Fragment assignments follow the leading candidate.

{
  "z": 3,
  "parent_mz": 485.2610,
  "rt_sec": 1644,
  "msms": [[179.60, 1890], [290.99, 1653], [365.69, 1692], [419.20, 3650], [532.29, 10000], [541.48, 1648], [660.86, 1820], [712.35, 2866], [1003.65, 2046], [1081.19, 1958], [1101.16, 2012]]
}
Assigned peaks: 532.29 = b4+, 419.20 = b3+, 712.35 = y6+
Shortlist: {"RFDIPISVDTYK": 0.90}
PTMs: none
Chemical formula: C67H104N16O20
Precursor mass error: -0.1 ppm
Intensity explained: 53%
Bonds covered: 3 of 11
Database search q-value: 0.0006
Residues the ladder does not order: R1-D3, P5-I6, S7-K12

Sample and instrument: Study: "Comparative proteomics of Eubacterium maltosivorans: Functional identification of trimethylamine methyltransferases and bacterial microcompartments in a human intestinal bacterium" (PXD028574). The biological material was derived from Eubacterium maltosivorans. Conditions of this sample: material: cells; medium: basal medium with 2.5 g/L peptone and 2.5 g/L yeast extract; time: late exponential phase. Proteins were proteolysed with trypsin. Note that the data were acquired on Orbitrap Exploris 480 with HCD fragmentation.